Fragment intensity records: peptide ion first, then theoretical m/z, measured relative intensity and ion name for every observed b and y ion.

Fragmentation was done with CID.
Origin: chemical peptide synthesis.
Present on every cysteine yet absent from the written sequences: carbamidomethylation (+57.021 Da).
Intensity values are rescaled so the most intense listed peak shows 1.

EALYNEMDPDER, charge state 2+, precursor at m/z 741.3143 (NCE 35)
peak(304.16, 0.207) <y2>
peak(314.17, 0.070) <b3>
peak(419.19, 0.037) <y3>
peak(446.18, 0.008) <y7++>
peak(477.23, 0.058) <b4>
peak(503.20, 0.022) <y8++>
peak(516.24, 1.000) <y4>
peak(584.73, 0.124) <y9++>
peak(591.28, 0.051) <b5>
peak(631.27, 0.705) <y5>
peak(641.27, 0.329) <y10++>
peak(720.32, 0.173) <b6>
peak(762.31, 0.566) <y6>
peak(851.36, 0.134) <b7>
peak(891.35, 0.350) <y7>
peak(966.39, 0.338) <b8>
peak(1005.39, 0.649) <y8>
peak(1063.44, 0.004) <b9>
peak(1168.46, 0.307) <y9>
peak(1178.47, 0.070) <b10>
peak(1281.54, 0.035) <y10>
peak(1307.51, 0.061) <b11>
peak(1352.58, 0.008) <y11>

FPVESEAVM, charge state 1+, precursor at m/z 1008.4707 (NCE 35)
peak(320.16, 0.001) <y3>
peak(344.20, 0.033) <b3>
peak(449.21, 0.006) <y4>
peak(473.24, 0.119) <b4>
peak(536.24, 0.008) <y5>
peak(560.27, 0.061) <b5>
peak(665.28, 0.026) <y6>
peak(689.31, 0.161) <b6>
peak(760.35, 0.432) <b7>
peak(764.35, 0.005) <y7>
peak(859.42, 1.000) <b8>
peak(861.40, 0.036) <y8>

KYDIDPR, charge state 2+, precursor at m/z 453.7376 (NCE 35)
peak(175.12, 0.041) <y1>
peak(260.64, 0.001) <b4++>
peak(272.17, 1.000) <y2>
peak(292.17, 0.005) <b2>
peak(318.16, 0.001) <b5++>
peak(366.68, 0.001) <b6++>
peak(387.20, 0.002) <y3>
peak(389.69, 0.004) <y6++>
peak(407.19, 0.009) <b3>
peak(500.28, 0.006) <y4>
peak(520.28, 0.002) <b4>
peak(615.31, 0.014) <y5>
peak(635.30, 0.967) <b5>
peak(732.36, 0.001) <b6>
peak(778.37, 0.038) <y6>

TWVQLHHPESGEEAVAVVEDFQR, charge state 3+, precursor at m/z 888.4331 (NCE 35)
peak(288.13, 0.008) <b2>
peak(303.18, 0.013) <y2>
peak(383.21, 0.010) <b6++>
peak(387.20, 0.026) <b3>
peak(397.20, 0.010) <y6++>
peak(450.25, 0.087) <y3>
peak(482.25, 0.009) <y8++>
peak(500.26, 0.017) <b8++>
peak(515.26, 0.013) <b4>
peak(531.78, 0.016) <y9++>
peak(565.27, 0.194) <y4>
peak(567.30, 0.032) <y10++>
peak(608.30, 0.016) <b10++>
peak(628.35, 0.023) <b5>
peak(631.82, 0.017) <y11++>
peak(636.81, 0.023) <b11++>
peak(694.32, 0.277) <y5>
peak(696.34, 0.029) <y12++>
peak(701.33, 0.090) <b12++>
peak(765.85, 0.217) <b13++>
peak(768.37, 0.023) <y14++>
peak(793.38, 0.492) <y6>
peak(801.37, 0.519) <b14++>
peak(832.89, 0.034) <y15++>
peak(850.90, 1.000) <b15++>
peak(892.45, 0.031) <y7>
peak(902.46, 0.058) <b7>
peak(935.96, 0.695) <b17++>
peak(949.95, 0.043) <y17++>
peak(963.49, 0.555) <y8>
peak(985.49, 0.275) <b18++>
peak(1018.48, 0.071) <y18++>
peak(1050.01, 0.205) <b19++>
peak(1062.56, 0.164) <y9>
peak(1075.02, 0.036) <y19++>
peak(1107.53, 0.090) <b20++>
peak(1128.56, 0.028) <b9>
peak(1133.59, 0.097) <y10>
peak(1139.05, 0.053) <y20++>
peak(1181.06, 0.044) <b21++>
peak(1215.59, 0.011) <b10>
peak(1245.09, 0.106) <b22++>
peak(1262.64, 0.043) <y11>
peak(1272.61, 0.039) <b11>
peak(1281.62, 0.004) <y22++>
peak(1391.68, 0.008) <y12>
peak(1401.65, 0.023) <b12>
peak(1448.70, 0.005) <y13>
peak(1530.70, 0.021) <b13>
peak(1535.73, 0.017) <y14>
peak(1601.73, 0.015) <b14>
peak(1664.78, 0.003) <y15>
peak(1700.80, 0.007) <b15>
peak(1761.83, 0.001) <y16>
peak(1771.84, 0.010) <b16>
peak(1870.91, 0.001) <b17>
peak(1898.89, 0.001) <y17>

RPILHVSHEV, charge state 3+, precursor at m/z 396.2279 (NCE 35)
peak(118.09, 0.020) <y1>
peak(184.13, 0.014) <b3++>
peak(236.11, 0.001) <y4++>
peak(240.67, 0.001) <b4++>
peak(247.13, 0.039) <y2>
peak(254.16, 0.031) <b2>
peak(285.65, 0.032) <y5++>
peak(309.20, 0.591) <b5++>
peak(354.18, 0.247) <y6++>
peak(358.73, 0.147) <b6++>
peak(367.25, 0.104) <b3>
peak(384.19, 0.087) <y3>
peak(402.25, 0.024) <b7++>
peak(410.72, 0.015) <y7++>
peak(467.26, 0.012) <y8++>
peak(470.78, 1.000) <b8++>
peak(471.22, 1.000) <y4>
peak(480.33, 0.442) <b4>
peak(515.79, 0.053) <y9++>
peak(535.30, 0.385) <b9++>
peak(570.29, 0.335) <y5>
peak(617.39, 0.117) <b5>
peak(707.35, 0.041) <y6>
peak(716.46, 0.097) <b6>
peak(803.49, 0.069) <b7>
peak(820.43, 0.004) <y7>
peak(933.52, 0.001) <y8>
peak(940.55, 0.001) <b8>
peak(1030.57, 0.001) <y9>

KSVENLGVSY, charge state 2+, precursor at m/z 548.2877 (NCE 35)
peak(182.08, 0.182) <y1>
peak(216.13, 0.005) <b2>
peak(269.11, 0.651) <y2>
peak(279.65, 0.001) <b5++>
peak(315.20, 0.011) <b3>
peak(336.19, 0.003) <b6++>
peak(364.70, 0.004) <b7++>
peak(368.18, 0.024) <y3>
peak(414.23, 0.018) <b8++>
peak(425.20, 0.071) <y4>
peak(444.25, 0.064) <b4>
peak(457.75, 0.123) <b9++>
peak(538.29, 0.046) <y5>
peak(558.29, 0.011) <b5>
peak(652.33, 0.044) <y6>
peak(671.37, 0.120) <b6>
peak(728.39, 0.056) <b7>
peak(781.37, 0.018) <y7>
peak(827.46, 1.000) <b8>
peak(880.44, 0.005) <y8>
peak(914.49, 0.328) <b9>
peak(967.47, 0.002) <y9>

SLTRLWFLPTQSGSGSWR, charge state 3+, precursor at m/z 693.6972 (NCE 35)
peak(201.12, 0.008) <b2>
peak(253.13, 0.001) <y4++>
peak(286.18, 0.004) <b5++>
peak(302.17, 0.007) <b3>
peak(325.16, 0.009) <y6++>
peak(361.20, 0.034) <y2>
peak(368.67, 0.006) <y7++>
peak(379.22, 0.009) <b6++>
peak(432.70, 0.017) <y8++>
peak(448.23, 0.053) <y3>
peak(452.76, 0.076) <b7++>
peak(458.27, 0.024) <b4>
peak(483.23, 0.019) <y9++>
peak(505.25, 0.128) <y4>
peak(509.30, 0.357) <b8++>
peak(531.75, 0.808) <y10++>
peak(557.82, 0.111) <b9++>
peak(571.36, 0.081) <b5>
peak(588.29, 0.369) <y11++>
peak(592.28, 0.121) <y5>
peak(608.35, 0.124) <b10++>
peak(649.31, 0.334) <y6>
peak(661.83, 0.170) <y12++>
peak(672.38, 0.372) <b11++>
peak(715.89, 0.284) <b12++>
peak(736.34, 0.315) <y7>
peak(744.40, 0.111) <b13++>
peak(754.87, 0.083) <y13++>
peak(757.44, 0.186) <b6>
peak(787.92, 0.099) <b14++>
peak(811.41, 0.033) <y14++>
peak(816.43, 0.089) <b15++>
peak(859.95, 0.031) <b16++>
peak(864.40, 0.123) <y8>
peak(889.46, 0.019) <y15++>
peak(904.50, 0.373) <b7>
peak(939.98, 0.047) <y16++>
peak(952.99, 0.028) <b17++>
peak(965.44, 0.052) <y9>
peak(996.53, 0.016) <y17++>
peak(1017.59, 1.000) <b8>
peak(1062.50, 0.395) <y10>
peak(1114.64, 0.007) <b9>
peak(1175.58, 0.028) <y11>
peak(1215.69, 0.021) <b10>
peak(1322.65, 0.003) <y12>
peak(1343.75, 0.003) <b11>
peak(1430.78, 0.002) <b12>
peak(1487.80, 0.002) <b13>
peak(1508.73, 0.001) <y13>

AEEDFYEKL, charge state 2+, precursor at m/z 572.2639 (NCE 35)
peak(201.09, 0.352) <b2>
peak(260.20, 0.250) <y2>
peak(330.13, 0.075) <b3>
peak(350.19, 0.006) <y5++>
peak(389.24, 0.151) <y3>
peak(445.16, 0.108) <b4>
peak(472.22, 0.068) <y7++>
peak(506.72, 0.562) <b8++>
peak(552.30, 0.338) <y4>
peak(592.22, 0.227) <b5>
peak(699.37, 0.182) <y5>
peak(755.29, 0.131) <b6>
peak(814.40, 0.373) <y6>
peak(884.33, 0.520) <b7>
peak(943.44, 1.000) <y7>
peak(1012.43, 0.394) <b8>
peak(1072.48, 0.006) <y8>

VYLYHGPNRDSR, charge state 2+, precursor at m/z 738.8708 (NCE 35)
peak(262.15, 0.325) <y2>
peak(263.14, 0.039) <b2>
peak(367.19, 0.001) <b6++>
peak(376.22, 0.021) <b3>
peak(377.18, 0.016) <y3>
peak(401.20, 0.004) <y7++>
peak(469.73, 0.018) <y8++>
peak(533.28, 0.011) <y4>
peak(539.29, 0.009) <b4>
peak(550.79, 0.008) <b9++>
peak(551.26, 0.022) <y9++>
peak(607.80, 0.031) <y10++>
peak(647.32, 0.006) <y5>
peak(676.35, 0.049) <b5>
peak(689.34, 0.027) <y11++>
peak(733.37, 0.008) <b6>
peak(744.37, 0.003) <y6>
peak(801.40, 0.036) <y7>
peak(830.42, 0.001) <b7>
peak(938.46, 0.014) <y8>
peak(944.46, 0.007) <b8>
peak(1100.56, 0.020) <b9>
peak(1101.52, 0.016) <y9>
peak(1214.60, 0.011) <y10>
peak(1215.59, 1.000) <b10>
peak(1302.62, 0.023) <b11>
peak(1377.67, 0.001) <y11>

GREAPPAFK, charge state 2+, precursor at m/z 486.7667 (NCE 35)
peak(147.11, 0.094) <y1>
peak(214.13, 0.053) <b2>
peak(256.13, 0.047) <b5++>
peak(280.17, 0.004) <y5++>
peak(294.18, 0.364) <y2>
peak(304.66, 0.053) <b6++>
peak(340.18, 0.128) <b7++>
peak(343.17, 0.072) <b3>
peak(365.22, 0.052) <y3>
peak(380.21, 0.014) <y7++>
peak(413.71, 0.391) <b8++>
peak(414.21, 0.391) <b4>
peak(458.26, 0.087) <y8++>
peak(462.27, 0.065) <y4>
peak(511.26, 0.059) <b5>
peak(559.32, 0.204) <y5>
peak(608.32, 0.030) <b6>
peak(630.36, 0.080) <y6>
peak(679.35, 1.000) <b7>
peak(759.40, 0.127) <y7>
peak(826.42, 0.785) <b8>
peak(915.50, 0.002) <y8>

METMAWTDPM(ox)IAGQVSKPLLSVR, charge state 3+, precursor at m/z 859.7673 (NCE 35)
peak(261.09, 0.028) <b2>
peak(294.20, 0.001) <y5++>
peak(361.22, 0.008) <y3>
peak(362.14, 0.056) <b3>
peak(406.77, 0.005) <y7++>
peak(450.29, 0.001) <y8++>
peak(474.30, 0.004) <y4>
peak(493.18, 0.013) <b4>
peak(564.22, 0.074) <b5>
peak(587.39, 0.002) <y5>
peak(592.36, 0.020) <y11++>
peak(627.88, 0.033) <y12++>
peak(684.42, 0.072) <y13++>
peak(684.44, 0.072) <y6>
peak(750.29, 0.100) <b6>
peak(757.94, 0.007) <y14++>
peak(806.47, 0.327) <y15++>
peak(812.54, 0.036) <y7>
peak(851.34, 0.038) <b7>
peak(863.98, 0.011) <y16++>
peak(899.57, 0.027) <y8>
peak(914.50, 0.864) <y17++>
peak(947.43, 0.004) <b17++>
peak(966.37, 0.037) <b8>
peak(998.64, 0.086) <y9>
peak(1007.54, 1.000) <y18++>
peak(1043.06, 0.543) <y19++>
peak(1052.50, 0.002) <b19++>
peak(1063.42, 0.006) <b9>
peak(1108.58, 0.181) <y20++>
peak(1109.04, 0.181) <b20++>
peak(1126.69, 0.010) <y10>
peak(1159.11, 0.290) <y21++>
peak(1183.72, 0.016) <y11>
peak(1202.09, 0.003) <b22++>
peak(1223.63, 0.013) <y22++>
peak(1254.75, 0.018) <y12>
peak(1323.54, 0.010) <b11>
peak(1367.84, 0.002) <y13>
peak(1394.58, 0.002) <b12>
peak(1451.60, 0.004) <b13>
peak(1579.66, 0.001) <b14>
peak(1678.73, 0.001) <b15>

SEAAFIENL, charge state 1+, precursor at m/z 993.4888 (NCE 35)
peak(288.12, 0.030) <b3>
peak(359.16, 0.044) <b4>
peak(375.19, 0.073) <y3>
peak(488.27, 1.000) <y4>
peak(506.22, 0.272) <b5>
peak(619.31, 0.796) <b6>
peak(635.34, 0.365) <y5>
peak(706.38, 0.172) <y6>
peak(748.35, 0.784) <b7>
peak(777.41, 0.227) <y7>
peak(862.39, 0.604) <b8>
peak(906.46, 0.005) <y8>

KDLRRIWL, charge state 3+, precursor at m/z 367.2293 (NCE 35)
peak(132.10, 0.018) <y1>
peak(244.13, 0.052) <b2>
peak(257.16, 0.001) <b4++>
peak(318.18, 0.056) <y2>
peak(335.21, 0.010) <b5++>
peak(372.24, 0.058) <y5++>
peak(391.75, 0.001) <b6++>
peak(428.78, 0.888) <y6++>
peak(431.27, 0.002) <y3>
peak(484.79, 0.013) <b7++>
peak(486.29, 1.000) <y7++>
peak(513.31, 0.001) <b4>
peak(587.37, 0.003) <y4>
peak(669.42, 0.001) <b5>

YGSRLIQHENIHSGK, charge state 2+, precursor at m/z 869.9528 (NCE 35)
peak(291.17, 0.175) <y3>
peak(308.12, 0.012) <b3>
peak(409.73, 0.023) <b7++>
peak(428.23, 0.354) <y4>
peak(461.23, 0.014) <y8++>
peak(464.23, 0.105) <b4>
peak(478.26, 0.026) <b8++>
peak(525.26, 0.012) <y9++>
peak(541.31, 0.093) <y5>
peak(542.78, 0.110) <b9++>
peak(577.31, 0.105) <b5>
peak(599.80, 0.365) <b10++>
peak(638.34, 0.103) <y11++>
peak(655.35, 0.417) <y6>
peak(656.34, 0.438) <b11++>
peak(690.39, 0.435) <b6>
peak(716.39, 0.222) <y12++>
peak(724.87, 1.000) <b12++>
peak(759.91, 0.673) <y13++>
peak(768.39, 0.574) <b13++>
peak(784.39, 0.284) <y7>
peak(788.42, 0.251) <y14++>
peak(796.90, 0.636) <b14++>
peak(818.45, 0.680) <b7>
peak(921.45, 0.340) <y8>
peak(955.51, 0.502) <b8>
peak(1049.51, 0.116) <y9>
peak(1084.55, 0.644) <b9>
peak(1162.60, 0.058) <y10>
peak(1198.60, 0.325) <b10>
peak(1275.68, 0.083) <y11>
peak(1311.68, 0.974) <b11>
peak(1431.78, 0.036) <y12>
peak(1448.74, 0.347) <b12>
peak(1518.81, 0.014) <y13>
peak(1535.77, 0.009) <b13>